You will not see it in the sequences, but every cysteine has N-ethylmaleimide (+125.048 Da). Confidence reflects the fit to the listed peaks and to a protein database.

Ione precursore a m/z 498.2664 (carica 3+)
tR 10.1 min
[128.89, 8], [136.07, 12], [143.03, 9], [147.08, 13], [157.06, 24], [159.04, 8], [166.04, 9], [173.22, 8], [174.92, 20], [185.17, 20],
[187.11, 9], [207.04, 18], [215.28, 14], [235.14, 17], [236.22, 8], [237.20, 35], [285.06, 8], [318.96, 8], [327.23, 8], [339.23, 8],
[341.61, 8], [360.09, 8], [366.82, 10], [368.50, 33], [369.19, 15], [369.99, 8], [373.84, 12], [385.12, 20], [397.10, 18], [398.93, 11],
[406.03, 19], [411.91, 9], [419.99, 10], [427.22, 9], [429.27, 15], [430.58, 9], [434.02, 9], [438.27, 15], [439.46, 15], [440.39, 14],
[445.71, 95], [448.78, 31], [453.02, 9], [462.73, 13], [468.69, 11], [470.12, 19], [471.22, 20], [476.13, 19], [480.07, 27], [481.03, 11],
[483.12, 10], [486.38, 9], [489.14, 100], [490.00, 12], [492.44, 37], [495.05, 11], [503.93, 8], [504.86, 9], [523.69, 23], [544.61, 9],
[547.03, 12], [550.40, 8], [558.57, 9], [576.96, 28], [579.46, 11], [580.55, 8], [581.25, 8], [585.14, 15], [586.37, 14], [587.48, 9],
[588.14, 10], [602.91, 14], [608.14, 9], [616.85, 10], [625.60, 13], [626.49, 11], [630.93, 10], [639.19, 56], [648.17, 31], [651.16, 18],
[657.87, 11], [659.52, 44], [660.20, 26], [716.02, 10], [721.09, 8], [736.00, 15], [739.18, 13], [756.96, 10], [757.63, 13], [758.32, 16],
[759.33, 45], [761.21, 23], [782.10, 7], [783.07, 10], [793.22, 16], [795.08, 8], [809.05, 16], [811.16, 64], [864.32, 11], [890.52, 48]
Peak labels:
| m/z | ion |
|---|---|
| 471.22 | y4 |
| 639.19 | y6 |
| 397.10 | y8^2 |
| 890.52 | y9 |
| 445.71 | y9^2 |
| 523.69 | y11^2 |
| 659.52 | y14^2 |
| 174.92 | b2 |
| 318.96 | b4 |
| 585.14 | b7-H2O |
| 341.61 | b8-H2O^2 |
| 147.08 | y1 or a2 |
| 476.13 | b11^2 or a6 |
| 492.44 | p-H2O^3 |
Leading candidate: SSGSQGVPGPPAPARK [high, 99%]
PTMs: none | Chemical formula: C63H105N21O21 | Theoretical neutral mass: 1491.7794 Da | Intensity explained: 24% | Bonds covered: 7 of 15 | Source protein: PDZ domain-containing protein GIPC2 (Gipc2, Q9Z2H7) | Taxon: Mus musculus | Measured neutral mass: 1491.777 Da | Order not shown by the fragments: G3-S4, G6-V7, G9-P10, P11-A12, P13-K16

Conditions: The digestion used trypsin. The instrument in this experiment was Orbitrap Fusion Lumos; ions were fragmented by HCD. Fragment masses are of low resolution, good to about 0.5 m/z.